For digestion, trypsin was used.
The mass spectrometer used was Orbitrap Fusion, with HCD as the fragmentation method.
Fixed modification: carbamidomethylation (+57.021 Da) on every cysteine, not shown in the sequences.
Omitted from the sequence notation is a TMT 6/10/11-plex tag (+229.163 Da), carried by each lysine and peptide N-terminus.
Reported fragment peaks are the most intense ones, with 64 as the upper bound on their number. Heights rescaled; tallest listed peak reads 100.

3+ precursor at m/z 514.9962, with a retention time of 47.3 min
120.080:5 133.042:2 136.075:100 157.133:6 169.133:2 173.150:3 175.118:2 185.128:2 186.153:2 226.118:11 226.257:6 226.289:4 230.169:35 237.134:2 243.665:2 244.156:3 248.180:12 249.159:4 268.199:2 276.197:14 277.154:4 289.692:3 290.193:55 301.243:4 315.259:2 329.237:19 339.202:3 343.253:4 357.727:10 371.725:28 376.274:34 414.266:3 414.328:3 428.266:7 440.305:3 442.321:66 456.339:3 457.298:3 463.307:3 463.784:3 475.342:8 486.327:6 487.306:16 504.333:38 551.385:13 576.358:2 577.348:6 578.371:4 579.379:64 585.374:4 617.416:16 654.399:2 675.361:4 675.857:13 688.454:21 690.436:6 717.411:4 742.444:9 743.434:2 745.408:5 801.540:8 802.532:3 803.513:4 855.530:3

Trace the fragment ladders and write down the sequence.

The neutral mass of the precursor (m/z 514.9962, 3+) is 1541.967 Da.

y series, C-terminal end first, starting from the mass of water plus a proton (19.018):
y1 376.274: +357.256 = K(+229.16)
y2 504.333: +128.059 = Q
y3 617.416: +113.083 = L/I
y4 688.454: +71.038 = A
y5 801.540: +113.086 = L/I
Subtract the last y ion from the whole peptide (MH+): 741.43 = an unresolved gap

The b ions, taken from the N-terminus, build up from a proton (1.007):
b1 329.237: +328.230 = V with the terminal +229.16
b2 442.321: +113.084 = L/I
b3 579.379: +137.058 = H
b4 742.444: +163.065 = Y
b5 855.530: +113.086 = L/I

Match: VLHYLAIQK, calculated mass 1541.970 Da. These steps cannot tell L from I.

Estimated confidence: 99%
Assignments: 376.274 [y1+]; 504.333 [y2+]; 617.416 [y3+]; 688.454 [y4+]; 801.540 [y5+]; 329.237 [b1+]; 442.321 [b2+]; 579.379 [b3+]; 290.193 [b3++]; 742.444 [b4+]; 371.725 [b4++]; 855.530 [b5+]; 428.266 [b5++]; 463.784 [b6++]; 487.306 [y2-NH3+]; 244.156 [y2-NH3++]; 301.243 [a1+]; 414.328 [a2+]; 551.385 [a3+]; 157.133 [internal-LA-CO]; 185.128 [internal-LA]; 249.159 [internal-YL-CO]; 277.154 [internal-YL]; 136.075 [imm. Y]; 230.169 [cleaved tag]